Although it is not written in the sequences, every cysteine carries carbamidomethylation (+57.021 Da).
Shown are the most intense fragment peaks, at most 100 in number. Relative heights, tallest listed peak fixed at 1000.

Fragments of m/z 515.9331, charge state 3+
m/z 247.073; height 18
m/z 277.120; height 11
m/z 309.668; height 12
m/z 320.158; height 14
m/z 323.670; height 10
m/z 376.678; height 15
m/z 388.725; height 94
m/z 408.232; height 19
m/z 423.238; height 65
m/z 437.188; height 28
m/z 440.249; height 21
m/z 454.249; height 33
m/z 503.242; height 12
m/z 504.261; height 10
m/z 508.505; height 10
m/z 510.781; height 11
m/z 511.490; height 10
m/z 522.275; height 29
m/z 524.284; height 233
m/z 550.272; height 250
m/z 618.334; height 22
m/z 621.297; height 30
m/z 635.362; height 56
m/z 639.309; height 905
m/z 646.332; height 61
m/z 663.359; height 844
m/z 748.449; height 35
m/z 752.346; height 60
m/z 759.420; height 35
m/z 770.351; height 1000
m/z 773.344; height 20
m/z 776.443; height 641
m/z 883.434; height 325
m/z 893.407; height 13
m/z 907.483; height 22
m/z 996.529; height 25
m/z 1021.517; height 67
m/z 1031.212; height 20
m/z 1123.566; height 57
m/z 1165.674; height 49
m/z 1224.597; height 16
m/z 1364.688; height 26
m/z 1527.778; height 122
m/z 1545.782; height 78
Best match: NHQGLLLMDTTFR, very high, 99%
Molecular formula: C67H108N20O20S | Calculated monoisotopic mass: 1544.7769 Da | Error: +0.3 ppm | Bonds covered: 8 of 12 | Observed mass: 1544.777 Da | Residues whose order the peaks leave open: N1-G4, F12-R13
Annotation: int MD = 247.073; y5^2+ = 320.158; b6-17^2+ = 323.670; y6-18^2+ = 376.678; b7^2+ = 388.725; y3 = 423.238; b4 = 437.188; b8^2+ = 454.249; b9-17^2+ = 503.242; y4 = 524.284; b5 = 550.272; y5-18 = 621.297; a6 = 635.362; y5 = 639.309; b6-17 = 646.332; b6 = 663.359; a7 = 748.449; y6-18 = 752.346; b7-17 = 759.420; y6 = 770.351; b7 = 776.443; y7 = 883.434; b8 = 907.483; y8 = 996.529; b10 = 1123.566; b11 = 1224.597; precursor = 1545.782

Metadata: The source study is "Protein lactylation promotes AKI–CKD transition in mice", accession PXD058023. Species sampled: Mus musculus. Recorded for this sample: material: kidney. Proteolytic enzyme: trypsin. Measurements were performed with timsTOF Pro as the instrument. These are deconvoluted peaks, so an ion of higher charge, the precursor included, can appear at its 1+ m/z.